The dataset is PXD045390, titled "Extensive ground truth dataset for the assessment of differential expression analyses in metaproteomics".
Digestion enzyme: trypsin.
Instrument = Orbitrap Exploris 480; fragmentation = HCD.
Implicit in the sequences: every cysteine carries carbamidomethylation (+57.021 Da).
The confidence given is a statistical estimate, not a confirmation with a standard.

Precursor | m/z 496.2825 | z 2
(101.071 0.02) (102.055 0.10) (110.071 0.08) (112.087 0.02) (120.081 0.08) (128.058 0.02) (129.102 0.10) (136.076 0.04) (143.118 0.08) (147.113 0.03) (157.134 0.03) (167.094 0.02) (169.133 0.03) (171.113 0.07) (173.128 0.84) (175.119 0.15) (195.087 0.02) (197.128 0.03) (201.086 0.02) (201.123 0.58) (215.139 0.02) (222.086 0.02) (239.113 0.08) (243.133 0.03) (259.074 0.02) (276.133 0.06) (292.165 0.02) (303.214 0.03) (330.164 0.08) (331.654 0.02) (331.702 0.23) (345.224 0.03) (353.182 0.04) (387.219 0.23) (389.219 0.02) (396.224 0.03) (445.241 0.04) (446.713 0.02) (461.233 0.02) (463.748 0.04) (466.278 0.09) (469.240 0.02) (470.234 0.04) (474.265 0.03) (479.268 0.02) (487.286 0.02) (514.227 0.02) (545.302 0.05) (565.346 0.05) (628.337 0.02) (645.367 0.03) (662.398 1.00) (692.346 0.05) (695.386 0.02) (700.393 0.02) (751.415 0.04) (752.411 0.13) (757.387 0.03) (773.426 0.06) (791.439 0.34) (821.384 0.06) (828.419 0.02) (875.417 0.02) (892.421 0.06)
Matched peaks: 175.119 = y1, 303.214 = y2, 466.278 = y3, 565.346 = y4, 662.398 = y5, 331.702 = y5²⁺, 791.439 = y6, 396.224 = y6²⁺, 201.123 = b2, 330.164 = b3, 645.367 = y5-NH3, 773.426 = y6-H2O, 387.219 = y6-H2O²⁺, 173.128 = a2, 169.133 = internal PV-CO, 197.128 = internal PV, 215.139 = internal LE-CO, 243.133 = internal LE, 292.165 = internal YK, 102.055 = immonium E, 112.087 = immonium R-NH3, 136.076 = immonium Y
Top candidate: SLEPVYKR
How sure: confident
Modified residues: none
Theoretical neutral mass: 990.5498 Da
Error: +0.6 ppm
Explained intensity: 71%
Bonds covered: 6 of 7
Residues whose order the peaks leave open: S1-L2
Probably mixed in: VAEM[Oxidation]AEGIR/2 at m/z 496.24, with 171.113 = b2, 345.224 = y3, 474.265 = y4, 545.302 = y5, 821.384 = y7, 892.421 = y8